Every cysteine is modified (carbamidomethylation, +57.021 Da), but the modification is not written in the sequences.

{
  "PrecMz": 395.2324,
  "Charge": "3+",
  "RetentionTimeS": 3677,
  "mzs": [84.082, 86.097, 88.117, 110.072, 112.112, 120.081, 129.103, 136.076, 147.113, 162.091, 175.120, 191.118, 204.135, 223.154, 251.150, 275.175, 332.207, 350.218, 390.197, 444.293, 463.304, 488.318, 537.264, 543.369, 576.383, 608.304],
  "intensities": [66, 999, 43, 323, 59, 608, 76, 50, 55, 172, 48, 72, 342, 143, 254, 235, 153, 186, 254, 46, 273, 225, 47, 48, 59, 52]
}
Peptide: HLVLLAFGEGK - firm
Molecular formula: C56H90N14O14; Explained intensity: 80%; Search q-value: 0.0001; Protein match: Glucosamine-6-phosphate deaminase (nagB, A0ACD4B915); Residues: 191-201; Precursor neutral mass: 1182.675 Da
Peak annotations: [(84.082, "K-17 immonium"), (86.097, "L/I immonium"), (110.072, "H immonium"), (120.081, "F immonium"), (129.103, "y1-18"), (147.113, "y1"), (204.135, "y2"), (223.154, "a2"), (251.150, "b2"), (332.207, "b3-18"), (350.218, "b3"), (390.197, "y4"), (463.304, "b4"), (537.264, "y5"), (576.383, "b5"), (608.304, "y6")]

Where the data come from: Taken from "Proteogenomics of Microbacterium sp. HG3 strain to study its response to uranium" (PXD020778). The sample under study is from Microbacterium sp. The sample: strain: HG3. The peptides come from proteins digested with trypsin. Mass spectrometer used: Q Exactive HF.